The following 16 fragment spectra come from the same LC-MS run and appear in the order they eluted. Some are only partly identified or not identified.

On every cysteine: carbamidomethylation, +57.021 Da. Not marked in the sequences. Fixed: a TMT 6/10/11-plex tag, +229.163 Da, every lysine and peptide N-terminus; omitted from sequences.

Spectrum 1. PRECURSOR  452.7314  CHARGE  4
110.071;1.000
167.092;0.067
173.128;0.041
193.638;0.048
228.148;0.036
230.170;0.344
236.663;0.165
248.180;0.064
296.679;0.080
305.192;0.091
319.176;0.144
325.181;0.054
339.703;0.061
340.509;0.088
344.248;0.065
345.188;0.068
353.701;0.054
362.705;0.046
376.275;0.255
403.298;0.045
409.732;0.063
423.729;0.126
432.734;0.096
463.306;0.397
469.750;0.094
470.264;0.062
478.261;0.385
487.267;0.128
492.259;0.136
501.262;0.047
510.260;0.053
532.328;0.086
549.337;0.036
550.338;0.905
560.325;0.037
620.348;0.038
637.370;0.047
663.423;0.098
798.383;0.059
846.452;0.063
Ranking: {"RNHS[Phospho]M[Oxidation]GHISSK": "98%"}
Observed mass: 1806.896 Da
Annotated peaks:
imm H	110.071
b_1++	193.638
intact tag	230.170
b_4-H3PO4++	353.701
y_1	376.275
y_2	463.306
y_3-H2O	532.328
y_3	550.338
b_3-NH3	620.348
b_3	637.370
y_4	663.423

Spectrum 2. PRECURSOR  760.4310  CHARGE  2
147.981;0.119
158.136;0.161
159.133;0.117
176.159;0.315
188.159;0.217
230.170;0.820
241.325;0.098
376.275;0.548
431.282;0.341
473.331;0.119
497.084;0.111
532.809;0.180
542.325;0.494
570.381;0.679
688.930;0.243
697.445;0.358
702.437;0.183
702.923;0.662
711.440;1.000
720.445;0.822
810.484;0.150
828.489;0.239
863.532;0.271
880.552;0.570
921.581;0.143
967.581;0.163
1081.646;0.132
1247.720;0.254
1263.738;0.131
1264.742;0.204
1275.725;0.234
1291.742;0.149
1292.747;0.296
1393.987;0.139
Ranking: {"SRS[Phospho]PGRPPK": "50%", "S[Phospho]RSPGRPPK": "45%"}
Observed mass: 1518.847 Da
Annotated peaks (best match):
intact tag	230.170
y_1	376.275
y_2	473.331
b_3-H3PO4	542.325
y_3	570.381
precursor-H3PO4++	711.440
y_6-NH3	863.532
y_6	880.552

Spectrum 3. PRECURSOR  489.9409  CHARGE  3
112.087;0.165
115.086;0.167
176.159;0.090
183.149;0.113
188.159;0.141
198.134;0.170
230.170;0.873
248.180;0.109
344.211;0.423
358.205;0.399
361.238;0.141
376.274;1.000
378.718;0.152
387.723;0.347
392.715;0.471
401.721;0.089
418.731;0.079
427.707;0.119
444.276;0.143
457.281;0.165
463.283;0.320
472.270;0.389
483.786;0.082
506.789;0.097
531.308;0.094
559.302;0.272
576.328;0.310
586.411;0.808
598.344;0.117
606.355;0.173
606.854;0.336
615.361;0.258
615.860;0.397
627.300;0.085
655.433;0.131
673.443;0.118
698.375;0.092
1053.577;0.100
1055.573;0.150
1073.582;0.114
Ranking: {"NQSRS[Phospho]PIK": "99%"}
Observed mass: 1466.801 Da
Annotated peaks:
imm R-NH3	112.087
intact tag	230.170
b_1	344.211
b_4++	358.205
y_1	376.274
b_5-H3PO4++	392.715
a_2	444.276
precursor-H3PO4+++	457.281
b_2	472.270
a_3	531.308
b_3	559.302
y_3	586.411
y_4-H3PO4	655.433
b_4-NH3	698.375

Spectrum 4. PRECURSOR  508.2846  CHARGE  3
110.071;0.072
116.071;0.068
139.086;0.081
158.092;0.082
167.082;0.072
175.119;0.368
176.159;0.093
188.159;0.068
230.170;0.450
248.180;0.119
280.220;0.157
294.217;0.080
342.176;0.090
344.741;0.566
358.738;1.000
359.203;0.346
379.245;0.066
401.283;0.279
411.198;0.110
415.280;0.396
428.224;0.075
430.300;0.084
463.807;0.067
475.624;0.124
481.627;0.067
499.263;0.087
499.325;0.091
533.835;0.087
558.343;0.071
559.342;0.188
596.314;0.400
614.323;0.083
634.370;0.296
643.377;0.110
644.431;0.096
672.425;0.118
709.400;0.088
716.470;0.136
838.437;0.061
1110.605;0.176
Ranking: {"KEIPAS[Phospho]PSR": "99%"}
Observed mass: 1521.832 Da
Annotated peaks:
y_1-NH3	158.092
y_1	175.119
intact tag	230.170
b_1++	294.217
y_3-NH3	342.176
b_2++	358.738
y_3	359.203
b_3++	415.280
y_4-H3PO4	428.224
b_4++	463.807
precursor-H3PO4+++	475.624
y_5-H3PO4	499.263
b_5++	499.325
b_6-H3PO4++	533.835
y_6-H3PO4	596.314
y_7-H3PO4	709.400
b_2	716.470
y_8-H3PO4	838.437

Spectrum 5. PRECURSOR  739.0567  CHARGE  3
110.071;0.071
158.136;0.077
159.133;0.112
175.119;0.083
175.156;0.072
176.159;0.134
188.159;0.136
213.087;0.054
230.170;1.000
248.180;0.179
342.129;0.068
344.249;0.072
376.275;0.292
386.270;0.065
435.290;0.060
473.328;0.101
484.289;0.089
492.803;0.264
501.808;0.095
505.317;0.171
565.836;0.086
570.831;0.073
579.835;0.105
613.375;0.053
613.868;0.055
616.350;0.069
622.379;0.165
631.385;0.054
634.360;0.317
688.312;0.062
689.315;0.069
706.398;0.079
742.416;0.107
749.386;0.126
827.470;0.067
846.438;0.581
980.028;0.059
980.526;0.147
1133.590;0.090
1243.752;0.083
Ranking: {"RKGS[Phospho]DSSIPDEEK": "98%"}
Observed mass: 2214.148 Da
Annotated peaks:
internal PD	213.087
intact tag	230.170
internal PDE	342.129
y_1	376.275
b_1	386.270
b_4-H3PO4++	435.290
b_5-H3PO4++	492.803
y_2	505.317
b_7-H3PO4++	579.835
y_3-H2O	616.350
y_3	634.360
precursor-H3PO4+++	706.398
b_10-H3PO4++	742.416
y_4	749.386
y_5	846.438
y_8	1133.590

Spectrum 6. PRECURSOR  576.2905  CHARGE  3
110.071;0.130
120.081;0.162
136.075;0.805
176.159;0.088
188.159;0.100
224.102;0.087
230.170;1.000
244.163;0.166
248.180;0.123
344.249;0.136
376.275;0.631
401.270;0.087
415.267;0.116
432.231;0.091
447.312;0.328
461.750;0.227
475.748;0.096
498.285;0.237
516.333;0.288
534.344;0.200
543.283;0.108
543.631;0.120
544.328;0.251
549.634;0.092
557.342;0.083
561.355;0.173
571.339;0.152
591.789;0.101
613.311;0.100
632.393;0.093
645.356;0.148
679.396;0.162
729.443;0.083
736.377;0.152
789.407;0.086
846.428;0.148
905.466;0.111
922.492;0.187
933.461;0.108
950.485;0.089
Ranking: {"REFSGGSYS[Phospho]AK": "98%"}
Observed mass: 1725.850 Da
Annotated peaks:
imm F	120.081
imm Y	136.075
intact tag	230.170
y_1	376.275
b_6++	432.231
y_2	447.312
b_7++	475.748
b_2-NH3	498.285
y_3-H3PO4	516.333
precursor-H3PO4+++	543.631
b_9-H3PO4++	591.789
b_3-NH3	645.356
y_4-H3PO4	679.396
b_5-NH3	789.407
b_6-NH3	846.428
a_7	922.492
b_7-NH3	933.461
b_7	950.485

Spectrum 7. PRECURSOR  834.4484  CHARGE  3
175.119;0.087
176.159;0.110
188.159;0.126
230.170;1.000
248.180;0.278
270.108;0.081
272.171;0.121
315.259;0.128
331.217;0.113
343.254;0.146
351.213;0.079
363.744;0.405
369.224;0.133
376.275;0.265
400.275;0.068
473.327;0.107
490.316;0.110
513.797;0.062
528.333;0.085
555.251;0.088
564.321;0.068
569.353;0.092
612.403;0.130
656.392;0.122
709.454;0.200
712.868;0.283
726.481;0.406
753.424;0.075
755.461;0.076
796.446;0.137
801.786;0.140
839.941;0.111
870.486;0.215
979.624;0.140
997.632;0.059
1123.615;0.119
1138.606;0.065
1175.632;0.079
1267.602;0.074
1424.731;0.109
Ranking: {"IGQQVDREPGDVAT[Phospho]PPRK": "99%"}
Observed mass: 2500.323 Da
Annotated peaks:
intact tag	230.170
internal PGD	270.108
a_1	315.259
b_1	343.254
internal PPR	351.213
y_4++	363.744
y_1	376.275
b_2	400.275
y_7-H3PO4++	490.316
b_7++	513.797
b_3	528.333
y_3-NH3	612.403
b_4	656.392
y_4-NH3	709.454
b_11++	712.868
y_4	726.481
b_5	755.461
precursor-H3PO4+++	801.786
b_6	870.486
y_7-H3PO4	979.624
b_8-NH3	1138.606
b_11	1424.731

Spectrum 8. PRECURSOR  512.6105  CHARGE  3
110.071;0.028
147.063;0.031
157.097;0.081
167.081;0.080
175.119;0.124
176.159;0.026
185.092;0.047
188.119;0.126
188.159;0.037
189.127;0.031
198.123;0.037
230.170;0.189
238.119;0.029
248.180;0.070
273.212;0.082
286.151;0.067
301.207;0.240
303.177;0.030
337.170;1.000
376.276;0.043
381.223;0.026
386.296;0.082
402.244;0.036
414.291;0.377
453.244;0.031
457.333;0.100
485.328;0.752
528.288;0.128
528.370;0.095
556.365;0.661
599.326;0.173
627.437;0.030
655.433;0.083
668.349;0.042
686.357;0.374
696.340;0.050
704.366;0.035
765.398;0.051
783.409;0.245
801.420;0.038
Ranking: {"ALAAVPSAGS[Phospho]VQR": "98%"}
Observed mass: 1534.810 Da
Annotated peaks:
internal PS-CO	157.097
internal PS-H2O	167.081
y_1	175.119
internal PS	185.092
intact tag	230.170
a_1	273.212
y_2-NH3	286.151
b_1	301.207
y_2	303.177
a_2	386.296
y_3	402.244
b_2	414.291
a_3	457.333
b_3	485.328
y_5-H3PO4	528.288
a_4	528.370
b_4	556.365
y_6-H3PO4	599.326
a_5	627.437
b_5	655.433
y_7-H3PO4	686.357
y_8-H3PO4	783.409

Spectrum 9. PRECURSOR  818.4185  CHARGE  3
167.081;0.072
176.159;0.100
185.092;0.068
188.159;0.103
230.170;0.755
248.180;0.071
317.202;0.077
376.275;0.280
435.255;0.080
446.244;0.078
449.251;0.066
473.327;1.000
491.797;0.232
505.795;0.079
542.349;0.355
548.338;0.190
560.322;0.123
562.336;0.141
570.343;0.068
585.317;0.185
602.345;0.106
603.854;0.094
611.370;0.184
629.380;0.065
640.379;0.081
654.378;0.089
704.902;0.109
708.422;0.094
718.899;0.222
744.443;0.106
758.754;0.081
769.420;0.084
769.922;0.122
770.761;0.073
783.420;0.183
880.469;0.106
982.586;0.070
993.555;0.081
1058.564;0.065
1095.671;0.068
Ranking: {"SERPPTILM[Oxidation]TEEPSS[Phospho]PK": "80%", "SERPPTILM[Oxidation]T[Phospho]EEPSSPK": "10%", "SERPPTILM[Oxidation]TEEPS[Phospho]SPK": "10%"}
Observed mass: 2452.234 Da
Annotated peaks (best match):
internal PS-H2O	167.081
internal PS	185.092
intact tag	230.170
b_1	317.202
y_1	376.275
b_2	446.244
b_6++	449.251
y_2	473.327
b_7++	505.795
y_3-H3PO4	542.349
b_8++	562.336
b_3-NH3	585.317
b_3	602.345
y_4-H3PO4	629.380
b_6-NH3	880.469
b_7-NH3	993.555

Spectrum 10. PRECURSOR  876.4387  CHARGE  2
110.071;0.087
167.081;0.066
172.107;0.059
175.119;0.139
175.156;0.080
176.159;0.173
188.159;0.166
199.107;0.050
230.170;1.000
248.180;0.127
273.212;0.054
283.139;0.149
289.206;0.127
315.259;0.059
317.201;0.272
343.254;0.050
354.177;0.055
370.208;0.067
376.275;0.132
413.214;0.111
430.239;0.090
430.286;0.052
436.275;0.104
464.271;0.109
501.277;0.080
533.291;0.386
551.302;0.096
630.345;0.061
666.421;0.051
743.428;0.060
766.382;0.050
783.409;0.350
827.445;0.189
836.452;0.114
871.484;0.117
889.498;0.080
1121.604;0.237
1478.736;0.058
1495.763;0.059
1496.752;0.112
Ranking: {"SFS[Phospho]PLQPGQAPTGR": "99%"}
Observed mass: 1750.863 Da
Annotated peaks:
y_1	175.119
internal PT	199.107
intact tag	230.170
internal QPG	283.139
a_1	289.206
b_1	317.201
internal PGQA	354.177
y_4-NH3	413.214
y_4	430.239
a_2	436.275
b_2	464.271
y_5	501.277
b_3-H3PO4	533.291
b_4-H3PO4	630.345
b_5-H3PO4	743.428
y_8-NH3	766.382
y_8	783.409
precursor-H3PO4++	827.445
b_6-H3PO4	871.484
y_11	1121.604

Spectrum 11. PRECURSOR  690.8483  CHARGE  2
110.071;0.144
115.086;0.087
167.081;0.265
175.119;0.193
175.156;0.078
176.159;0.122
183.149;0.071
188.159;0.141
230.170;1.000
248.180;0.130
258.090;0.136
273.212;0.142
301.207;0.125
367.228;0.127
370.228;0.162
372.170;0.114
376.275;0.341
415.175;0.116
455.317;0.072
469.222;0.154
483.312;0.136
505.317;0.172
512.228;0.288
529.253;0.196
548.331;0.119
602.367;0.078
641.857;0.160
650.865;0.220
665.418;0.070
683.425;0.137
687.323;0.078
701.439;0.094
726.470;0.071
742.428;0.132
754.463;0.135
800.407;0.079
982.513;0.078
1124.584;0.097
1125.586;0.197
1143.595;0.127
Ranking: {"AS[Phospho]LLSAPPCR": "99%"}
Observed mass: 1379.682 Da
Annotated peaks:
y_1	175.119
intact tag	230.170
a_1	273.212
b_1	301.207
b_2-H3PO4	370.228
y_3-NH3	415.175
b_3-H3PO4	483.312
y_4-NH3	512.228
y_4	529.253
precursor-H3PO4++	641.857
b_5-H3PO4	683.425
y_6	687.323
b_6-H3PO4	754.463
y_7	800.407
y_9-H3PO4	982.513

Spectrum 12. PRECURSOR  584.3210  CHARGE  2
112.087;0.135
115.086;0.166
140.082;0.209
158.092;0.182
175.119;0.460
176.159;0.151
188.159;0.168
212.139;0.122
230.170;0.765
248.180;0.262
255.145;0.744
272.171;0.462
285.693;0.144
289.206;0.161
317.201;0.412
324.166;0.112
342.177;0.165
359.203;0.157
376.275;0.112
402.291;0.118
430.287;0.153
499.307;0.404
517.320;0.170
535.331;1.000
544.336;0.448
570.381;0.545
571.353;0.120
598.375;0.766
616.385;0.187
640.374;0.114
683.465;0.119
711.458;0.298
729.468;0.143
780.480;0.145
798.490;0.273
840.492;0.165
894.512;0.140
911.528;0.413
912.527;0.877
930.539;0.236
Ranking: {"SLS[Phospho]VLSPR": "90%", "SLSVLS[Phospho]PR": "5%"}
Observed mass: 1166.627 Da
Annotated peaks (best match):
imm R-NH3	112.087
y_1-NH3	158.092
y_1	175.119
intact tag	230.170
y_2-NH3	255.145
y_2	272.171
a_1	289.206
b_1	317.201
y_3-NH3	342.177
y_3	359.203
a_2	402.291
b_2	430.287
b_3-H3PO4	499.307
precursor-H3PO4++	535.331
y_5	571.353
b_4-H3PO4	598.375
y_6-H3PO4	640.374
b_5-H3PO4	711.458
b_6-H3PO4	798.490

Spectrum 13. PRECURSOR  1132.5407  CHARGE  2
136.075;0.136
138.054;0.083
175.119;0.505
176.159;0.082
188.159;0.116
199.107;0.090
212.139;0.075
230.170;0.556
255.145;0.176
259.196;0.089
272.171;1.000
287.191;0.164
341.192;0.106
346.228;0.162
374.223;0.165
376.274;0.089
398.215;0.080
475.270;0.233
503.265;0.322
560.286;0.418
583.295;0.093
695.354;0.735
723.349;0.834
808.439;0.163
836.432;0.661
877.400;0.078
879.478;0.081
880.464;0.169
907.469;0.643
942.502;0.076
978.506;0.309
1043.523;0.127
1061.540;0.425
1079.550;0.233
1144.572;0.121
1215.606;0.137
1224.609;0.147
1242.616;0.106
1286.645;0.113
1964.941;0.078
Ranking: {"GSEGYLAATYPTVGQTS[Phospho]PR": "95%"}
Observed mass: 2263.067 Da
Annotated peaks:
imm Y	136.075
y_1	175.119
internal PT	199.107
intact tag	230.170
y_2-NH3	255.145
a_1	259.196
y_2	272.171
b_1	287.191
y_3-H3PO4	341.192
a_2	346.228
b_2	374.223
a_3	475.270
b_3	503.265
b_4	560.286
a_5	695.354
b_5	723.349
a_6	808.439
b_6	836.432
a_7	879.478
b_7	907.469
b_8	978.506
b_9-H2O	1061.540
b_9	1079.550
b_10-H2O	1224.609
b_10	1242.616

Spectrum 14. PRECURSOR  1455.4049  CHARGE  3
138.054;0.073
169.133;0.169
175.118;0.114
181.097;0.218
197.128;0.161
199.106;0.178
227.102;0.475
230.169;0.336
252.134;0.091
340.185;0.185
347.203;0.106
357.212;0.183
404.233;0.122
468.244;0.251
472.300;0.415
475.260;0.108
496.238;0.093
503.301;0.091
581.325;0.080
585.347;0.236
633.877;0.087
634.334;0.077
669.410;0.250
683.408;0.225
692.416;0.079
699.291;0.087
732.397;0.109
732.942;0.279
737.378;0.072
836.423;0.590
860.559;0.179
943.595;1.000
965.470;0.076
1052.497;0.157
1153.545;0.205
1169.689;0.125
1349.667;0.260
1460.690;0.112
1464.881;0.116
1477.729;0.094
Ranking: {"SSVKT[Phospho]PEPVVPTAPELQPSTSTDQPVTSEPTYQATR": "90%"}
Observed mass: 4363.193 Da
Annotated peaks:
internal PV-CO	169.133
y_1	175.118
internal PT-H2O	181.097
internal PV	197.128
internal PT	199.106
internal PE	227.102
intact tag	230.169
internal PEL	340.185
y_3	347.203
b_2	404.233
internal PELQ	468.244
b_5-H3PO4++	472.300
y_4	475.260
internal PTAPE	496.238
b_3	503.301
b_7-H3PO4++	585.347
b_8-H3PO4++	633.877
b_7++	634.334
b_9-H3PO4++	683.408
b_9++	732.397
b_10-H3PO4++	732.942
y_7	836.423
b_4	860.559
b_5-H3PO4	943.595
y_8	965.470
y_9	1052.497
y_10	1153.545
b_7-H3PO4	1169.689
y_12	1349.667
y_13-NH3	1460.690
b_10-H3PO4	1464.881
y_13	1477.729

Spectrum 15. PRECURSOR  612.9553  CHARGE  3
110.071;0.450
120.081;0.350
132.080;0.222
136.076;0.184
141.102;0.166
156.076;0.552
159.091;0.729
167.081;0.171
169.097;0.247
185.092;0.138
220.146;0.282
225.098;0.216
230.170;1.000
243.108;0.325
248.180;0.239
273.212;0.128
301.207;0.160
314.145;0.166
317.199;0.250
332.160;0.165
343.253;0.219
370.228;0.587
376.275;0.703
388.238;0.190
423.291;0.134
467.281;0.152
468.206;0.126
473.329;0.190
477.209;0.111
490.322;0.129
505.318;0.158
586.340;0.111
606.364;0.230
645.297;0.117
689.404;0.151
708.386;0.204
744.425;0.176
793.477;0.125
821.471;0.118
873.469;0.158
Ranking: {"AS[Phospho]PPSGLWSPAYASH": "90%", "ASPPS[Phospho]GLWSPAYASH": "5%"}
Observed mass: 1835.844 Da
Annotated peaks (best match):
imm H	110.071
imm Y	136.076
internal PA-CO	141.102
y_1	156.076
imm W	159.091
internal PS-H2O	167.081
internal PA	169.097
internal PS	185.092
y_2-H2O	225.098
intact tag	230.170
y_2	243.108
a_1	273.212
b_1	301.207
y_3	314.145
internal PAY	332.160
b_2-H3PO4	370.228
b_3-H3PO4	467.281
b_2	468.206
y_4	477.209
y_6	645.297
b_6-H3PO4	708.386
b_7-H3PO4	821.471

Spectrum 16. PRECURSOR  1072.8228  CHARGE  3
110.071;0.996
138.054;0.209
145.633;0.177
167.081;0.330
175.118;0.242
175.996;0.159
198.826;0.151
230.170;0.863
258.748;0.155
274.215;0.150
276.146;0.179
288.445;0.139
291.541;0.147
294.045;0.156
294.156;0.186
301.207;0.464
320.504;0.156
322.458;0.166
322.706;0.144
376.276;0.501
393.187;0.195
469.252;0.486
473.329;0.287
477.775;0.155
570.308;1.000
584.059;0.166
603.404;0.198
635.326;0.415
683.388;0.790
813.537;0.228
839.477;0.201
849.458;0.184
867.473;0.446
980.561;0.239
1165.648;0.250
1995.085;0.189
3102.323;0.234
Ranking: {"AGPDLPSLPSHALEDEGWAAAAPS[Phospho]PGS[Phospho]AR": "60%", "AGPDLPSLPS[Phospho]HALEDEGWAAAAPSPGS[Phospho]AR": "25%"}
Observed mass: 3215.447 Da
Annotated peaks (best match):
imm H	110.071
y_1	175.118
intact tag	230.170
b_1	301.207
internal PSHA	393.187
y_5-H3PO4	469.252
b_4	570.308
b_5	683.388
a_7	839.477
b_7-H2O	849.458
b_7	867.473
b_8	980.561

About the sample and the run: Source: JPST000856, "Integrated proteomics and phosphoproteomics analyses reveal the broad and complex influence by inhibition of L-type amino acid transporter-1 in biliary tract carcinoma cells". The analysed material came from Homo sapiens. Experimental condition: strain: KKU-100; material: biliary tract cancer cells; extract: IMAC phosphopeptide enrichment. Digestion: trypsin. Tandem mass spectra were obtained on Q Exactive.